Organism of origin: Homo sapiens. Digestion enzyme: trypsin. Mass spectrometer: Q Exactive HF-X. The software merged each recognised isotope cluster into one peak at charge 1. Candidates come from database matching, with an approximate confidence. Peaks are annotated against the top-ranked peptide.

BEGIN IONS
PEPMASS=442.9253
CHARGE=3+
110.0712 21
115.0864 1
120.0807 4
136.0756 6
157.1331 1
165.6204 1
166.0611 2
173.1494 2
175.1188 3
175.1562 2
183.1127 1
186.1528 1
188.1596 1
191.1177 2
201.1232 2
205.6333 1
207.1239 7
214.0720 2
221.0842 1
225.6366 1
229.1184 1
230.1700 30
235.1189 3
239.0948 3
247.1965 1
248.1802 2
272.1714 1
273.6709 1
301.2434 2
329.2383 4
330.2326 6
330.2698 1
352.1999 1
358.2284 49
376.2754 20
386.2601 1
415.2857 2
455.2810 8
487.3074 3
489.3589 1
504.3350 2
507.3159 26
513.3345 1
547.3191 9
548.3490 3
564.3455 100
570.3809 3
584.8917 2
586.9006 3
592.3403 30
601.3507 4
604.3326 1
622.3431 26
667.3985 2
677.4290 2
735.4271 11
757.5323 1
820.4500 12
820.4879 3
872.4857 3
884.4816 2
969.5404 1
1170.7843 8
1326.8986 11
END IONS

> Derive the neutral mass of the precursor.
Using (m/z − 1.00728) × 3, the mass is 1325.754 Da.

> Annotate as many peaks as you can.
y1 +K(+229.16)	376.28
y2 +M	507.32
y3 +D	622.34
y4 +L	735.43
y5 +H	872.49
y6 +P	969.54
b1 +(+229.16)-Q	358.23
b2 +P	455.28
b3 +H	592.34
b5 +LD	820.45
y3-H2O	604.33
a1	330.23
a3	564.35
LD-CO internal	201.12
PH-CO internal	207.12
LD internal	229.12
PH internal	235.12
imm H	110.07
intact tag	230.17

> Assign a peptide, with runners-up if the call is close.
(+229.16)-QPHLDMK(+229.16), very high, 99%

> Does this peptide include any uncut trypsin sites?
Missed sites: 0.

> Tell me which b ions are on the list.
b1, b2, b3 and b5.

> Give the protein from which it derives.
Peptidyl-prolyl cis-trans isomerase-like 3 (PPIL3, Q9H2H8), residues 108 to 114.